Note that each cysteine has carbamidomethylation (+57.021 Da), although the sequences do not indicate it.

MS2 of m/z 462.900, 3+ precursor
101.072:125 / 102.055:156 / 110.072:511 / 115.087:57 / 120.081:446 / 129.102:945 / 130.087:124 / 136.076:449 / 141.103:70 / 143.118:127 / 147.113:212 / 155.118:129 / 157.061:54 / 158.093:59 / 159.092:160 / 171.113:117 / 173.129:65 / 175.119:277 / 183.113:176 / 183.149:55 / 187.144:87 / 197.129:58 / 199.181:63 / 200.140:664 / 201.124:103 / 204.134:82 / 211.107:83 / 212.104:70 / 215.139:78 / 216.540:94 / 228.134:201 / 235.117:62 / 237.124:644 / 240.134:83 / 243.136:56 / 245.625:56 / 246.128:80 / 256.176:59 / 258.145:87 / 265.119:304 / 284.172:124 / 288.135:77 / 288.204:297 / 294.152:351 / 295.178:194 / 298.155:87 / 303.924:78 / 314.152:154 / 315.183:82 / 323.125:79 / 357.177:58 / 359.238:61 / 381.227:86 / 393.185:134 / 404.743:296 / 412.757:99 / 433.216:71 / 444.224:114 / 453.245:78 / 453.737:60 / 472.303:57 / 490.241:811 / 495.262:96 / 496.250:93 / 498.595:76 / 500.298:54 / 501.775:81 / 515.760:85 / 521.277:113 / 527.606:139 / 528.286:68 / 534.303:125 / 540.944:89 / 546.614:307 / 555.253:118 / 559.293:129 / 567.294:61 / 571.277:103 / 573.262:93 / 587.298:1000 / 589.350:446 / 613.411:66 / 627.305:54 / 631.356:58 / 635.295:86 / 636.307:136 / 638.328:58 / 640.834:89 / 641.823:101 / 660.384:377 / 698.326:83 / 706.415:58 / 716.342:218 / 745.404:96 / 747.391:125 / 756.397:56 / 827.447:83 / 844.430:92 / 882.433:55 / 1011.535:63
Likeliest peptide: NLEWKEPPSMR [0.99]
Modifications: none | Molecular formula: C61H95N17O18S | Monoisotopic mass: 1385.6762 Da | Matched intensity: 29% | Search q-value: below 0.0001 | Protein match: IgG receptor FcRn large subunit p51 (Fcgrt, Q61559) | Protein's organism: Mus musculus | Measured neutral mass: 1385.678 Da
Identified fragments: imm(E) (102.06), y1-NH3 (158.09), imm(W) (159.09), y1 (175.12), a2 (200.14), b2-NH3 (211.11), b2 (228.13), y4²⁺ (245.63), y5²⁺ (294.15), b3 (357.18), int(EWK) (444.22), y4 (490.24), y8²⁺ (515.76), y9-H2O²⁺ (571.28), y5 (587.30), y6-H2O (698.33), y6 (716.34), y7 (844.43)

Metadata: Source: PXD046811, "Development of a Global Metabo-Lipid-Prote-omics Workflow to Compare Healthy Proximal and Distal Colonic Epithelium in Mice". Species sampled: Mus musculus. Sample conditions: genotype: wild type; health: healthy. Proteolytic enzyme: trypsin. Fragmentation: HCD; instrument: Q Exactive HF-X.